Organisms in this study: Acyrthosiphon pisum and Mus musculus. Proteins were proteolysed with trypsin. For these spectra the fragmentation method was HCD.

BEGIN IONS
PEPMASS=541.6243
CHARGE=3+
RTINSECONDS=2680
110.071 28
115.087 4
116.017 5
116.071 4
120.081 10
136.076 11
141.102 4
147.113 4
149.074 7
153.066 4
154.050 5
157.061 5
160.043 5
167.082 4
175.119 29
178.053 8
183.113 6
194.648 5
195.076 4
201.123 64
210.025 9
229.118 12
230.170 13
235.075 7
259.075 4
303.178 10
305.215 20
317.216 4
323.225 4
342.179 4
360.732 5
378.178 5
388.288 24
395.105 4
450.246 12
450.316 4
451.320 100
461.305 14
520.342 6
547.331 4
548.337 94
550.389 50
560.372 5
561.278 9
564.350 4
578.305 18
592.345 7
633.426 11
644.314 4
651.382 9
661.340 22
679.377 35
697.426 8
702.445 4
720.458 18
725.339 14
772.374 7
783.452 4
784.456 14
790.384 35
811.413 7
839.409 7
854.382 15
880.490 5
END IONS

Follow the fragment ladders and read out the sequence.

The precursor sits at m/z 541.6243 with charge 3+, so the neutral mass is 1621.851 Da.

From a start of water plus a proton (19.018), the y ions read from the C-terminal end:
y1 451.320: +432.302 = K(+304.21)
y2 550.389: +99.069 = V
y3 697.426: +147.037 = M(+15.99)
y4 784.456: +87.030 = S
The whole peptide (MH+) lies 838.40 above the last y ion, matching residues left unassigned

b series from the N-terminal end, starting value H+ (1.007):
b2 548.337: +547.330 = a mass that would fit D + K(+304.21)
b3 679.377: +131.040 = M
b4 839.409: +160.032 = C(+57.02)

From these steps alone: [gap 547.330]MC(+57.02)SM(+15.99)VK(+304.21).

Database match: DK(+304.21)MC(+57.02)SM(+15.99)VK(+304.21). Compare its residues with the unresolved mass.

547.330: DK(+304.21), 547.329 by calculation
The peptide's calculated mass is 1621.849 Da.

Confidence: 0.99
Fragment annotation:
m/z 305.22: cleaved tag
m/z 395.11: int. C(+57.02)SM(+15.99)
m/z 451.32: y(1)
m/z 520.34: a(2)
m/z 548.34: b(2)
m/z 550.39: y(2)
m/z 633.43: y(3)-CH4SO
m/z 651.38: a(3)
m/z 679.38: b(3)
m/z 697.43: y(3)
m/z 720.46: y(4)-CH4SO
m/z 784.46: y(4)
m/z 811.41: a(4)
m/z 839.41: b(4)
m/z 880.49: y(5)-CH4SO